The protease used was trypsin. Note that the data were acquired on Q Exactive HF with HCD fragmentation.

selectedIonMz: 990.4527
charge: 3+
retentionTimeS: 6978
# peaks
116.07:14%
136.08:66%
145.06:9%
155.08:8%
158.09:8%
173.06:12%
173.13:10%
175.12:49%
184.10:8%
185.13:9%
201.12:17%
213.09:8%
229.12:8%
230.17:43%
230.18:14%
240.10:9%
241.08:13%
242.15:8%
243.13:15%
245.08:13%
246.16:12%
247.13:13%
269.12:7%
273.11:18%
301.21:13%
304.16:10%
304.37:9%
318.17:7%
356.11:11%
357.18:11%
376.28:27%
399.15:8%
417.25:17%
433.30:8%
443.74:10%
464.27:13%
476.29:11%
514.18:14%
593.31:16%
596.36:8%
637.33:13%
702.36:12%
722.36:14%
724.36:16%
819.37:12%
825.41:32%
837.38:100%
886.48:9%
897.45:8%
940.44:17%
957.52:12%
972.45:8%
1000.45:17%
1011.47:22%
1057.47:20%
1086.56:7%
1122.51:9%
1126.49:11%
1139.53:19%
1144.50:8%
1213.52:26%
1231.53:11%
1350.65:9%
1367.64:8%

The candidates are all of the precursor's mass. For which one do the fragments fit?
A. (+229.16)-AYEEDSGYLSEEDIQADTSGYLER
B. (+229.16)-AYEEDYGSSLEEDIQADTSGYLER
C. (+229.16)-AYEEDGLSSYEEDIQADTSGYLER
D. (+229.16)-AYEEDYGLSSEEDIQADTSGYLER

Answer: B

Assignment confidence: confident, 99%
What each peak is: b5 at 837.38, imm Y at 136.08, y1 at 175.12, intact tag at 230.17, y7 at 825.41, b9-H2O at 1213.52, y9 at 1011.47, b7 at 1057.47, y10 at 1139.53, y8 at 940.44, b6 at 1000.45, int(SL) at 201.12, y3 at 417.25, b3 at 593.31, y6 at 724.36, int(LE) at 243.13, b4 at 722.36, b2 at 464.27, int(ED) at 245.08, y5 at 637.33, b1 at 301.21, b5-H2O at 819.37, b9 at 1231.53, b8-H2O at 1126.49, int(DIQ) at 357.18, int(SL-CO) at 173.13, y2 at 304.16, y10-NH3 at 1122.51, int(GS) at 145.06, int(IQ) at 242.15, int(DI) at 229.12, a6 at 972.45, b8 at 1144.50, y12 at 1367.64, y1-NH3 at 158.09